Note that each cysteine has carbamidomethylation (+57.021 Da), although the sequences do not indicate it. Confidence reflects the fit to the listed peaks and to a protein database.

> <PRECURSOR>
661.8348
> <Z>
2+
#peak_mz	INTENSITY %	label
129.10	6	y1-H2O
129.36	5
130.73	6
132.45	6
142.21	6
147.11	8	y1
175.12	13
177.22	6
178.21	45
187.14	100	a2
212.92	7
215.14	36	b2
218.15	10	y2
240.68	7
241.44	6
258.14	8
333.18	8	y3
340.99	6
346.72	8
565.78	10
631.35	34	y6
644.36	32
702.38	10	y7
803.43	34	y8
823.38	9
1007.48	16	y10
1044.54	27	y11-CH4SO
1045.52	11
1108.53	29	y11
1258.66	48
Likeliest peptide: TLTGM(ox)TAGLQDAK
Estimated confidence: very high, 99%
Modified residues: oxidation on M5
Chemical formula: C54H95N15O21S
Calculated monoisotopic mass: 1321.6548 Da
Precursor error: +0.2 ppm
Intensity explained: 57%
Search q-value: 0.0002
Source protein: BUD13 homolog (LOC113505112, A0A7E5WS50)
Position in protein: 405-417
Species: Trichoplusia ni
Measured neutral mass: 1321.655 Da

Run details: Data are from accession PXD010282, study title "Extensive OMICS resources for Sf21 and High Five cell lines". Organisms in this study: Spodoptera frugiperda and Trichoplusia ni. The proteins had been digested by trypsin. Fragments with a clear isotope pattern were recalculated as singly charged ions.